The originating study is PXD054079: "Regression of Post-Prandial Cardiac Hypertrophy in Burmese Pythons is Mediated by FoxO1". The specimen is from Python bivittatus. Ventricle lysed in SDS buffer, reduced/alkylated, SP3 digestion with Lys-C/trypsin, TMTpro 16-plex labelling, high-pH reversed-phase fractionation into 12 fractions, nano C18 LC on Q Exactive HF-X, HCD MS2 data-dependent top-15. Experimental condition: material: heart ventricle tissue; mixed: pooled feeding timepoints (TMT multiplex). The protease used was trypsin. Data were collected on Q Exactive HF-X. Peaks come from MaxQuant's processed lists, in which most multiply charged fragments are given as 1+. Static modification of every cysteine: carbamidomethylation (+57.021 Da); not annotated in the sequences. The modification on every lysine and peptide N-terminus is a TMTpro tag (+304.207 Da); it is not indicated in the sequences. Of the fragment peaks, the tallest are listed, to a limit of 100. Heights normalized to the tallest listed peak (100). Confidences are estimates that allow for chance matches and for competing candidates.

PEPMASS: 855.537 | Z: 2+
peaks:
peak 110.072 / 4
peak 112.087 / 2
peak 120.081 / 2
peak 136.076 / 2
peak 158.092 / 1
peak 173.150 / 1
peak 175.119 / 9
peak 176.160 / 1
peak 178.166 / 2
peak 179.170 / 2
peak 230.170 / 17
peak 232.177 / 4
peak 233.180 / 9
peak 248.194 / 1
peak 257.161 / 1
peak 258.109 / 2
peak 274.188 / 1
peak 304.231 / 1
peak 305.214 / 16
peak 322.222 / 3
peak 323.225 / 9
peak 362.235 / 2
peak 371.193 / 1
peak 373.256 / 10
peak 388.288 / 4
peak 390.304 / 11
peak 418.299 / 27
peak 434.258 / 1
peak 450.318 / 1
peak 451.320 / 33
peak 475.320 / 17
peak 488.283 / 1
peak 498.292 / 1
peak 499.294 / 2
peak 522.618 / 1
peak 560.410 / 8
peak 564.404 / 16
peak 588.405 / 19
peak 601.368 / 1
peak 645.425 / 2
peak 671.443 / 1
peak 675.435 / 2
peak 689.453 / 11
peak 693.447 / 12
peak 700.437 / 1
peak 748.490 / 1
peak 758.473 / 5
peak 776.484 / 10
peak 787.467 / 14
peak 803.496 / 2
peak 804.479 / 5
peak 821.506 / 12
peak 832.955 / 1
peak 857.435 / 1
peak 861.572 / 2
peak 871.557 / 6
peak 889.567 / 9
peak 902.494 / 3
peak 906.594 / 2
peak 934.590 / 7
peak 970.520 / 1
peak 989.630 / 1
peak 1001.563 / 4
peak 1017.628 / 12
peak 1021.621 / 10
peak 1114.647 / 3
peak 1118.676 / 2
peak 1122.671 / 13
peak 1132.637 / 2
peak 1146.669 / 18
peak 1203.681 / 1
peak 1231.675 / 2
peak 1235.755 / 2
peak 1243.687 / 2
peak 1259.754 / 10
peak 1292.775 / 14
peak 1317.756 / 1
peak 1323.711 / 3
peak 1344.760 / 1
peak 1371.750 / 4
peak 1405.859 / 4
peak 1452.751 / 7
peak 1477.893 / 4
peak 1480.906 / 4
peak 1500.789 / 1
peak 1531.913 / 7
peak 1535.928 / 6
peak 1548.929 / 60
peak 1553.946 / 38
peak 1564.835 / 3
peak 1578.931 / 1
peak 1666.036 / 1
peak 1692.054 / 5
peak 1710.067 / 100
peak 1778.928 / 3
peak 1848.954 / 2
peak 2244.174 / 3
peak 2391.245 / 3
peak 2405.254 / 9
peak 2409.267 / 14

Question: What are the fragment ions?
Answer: 451.320 y1 +K; 564.404 y2 +L; 693.447 y3 +E; 821.506 y4 +Q; 934.590 y5 +L; 1021.621 y6 +S; 1122.671 y7 +T; 1235.755 y8 +I; 1292.775 y9 +G; 418.299 b1 +L; 475.320 b2 +G; 588.405 b3 +I; 689.453 b4 +T; 776.484 b5 +S; 889.567 b6 +L; 1017.628 b7 +Q; 1146.669 b8 +E; 1259.754 b9 +L; 675.435 y3-H2O; 803.496 y4-H2O; 804.479 y4-NH3; 671.443 b4-H2O; 758.473 b5-H2O; 871.557 b6-H2O; 390.304 a1; 560.410 a3; 748.490 a5; 861.572 a6; 989.630 a7; 1118.676 a8; 1710.067 p; 371.193 internal-LQE; 305.214 tag ion

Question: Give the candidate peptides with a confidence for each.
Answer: LGITSLQELK
Certainty: very high

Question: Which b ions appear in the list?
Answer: b1, b2, b3, b4, b5, b6, b7, b8 and b9.

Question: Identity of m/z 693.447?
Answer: The peak at m/z 693.447 is the ion y3, which here means the last 3 residues (ELK), charge 1+.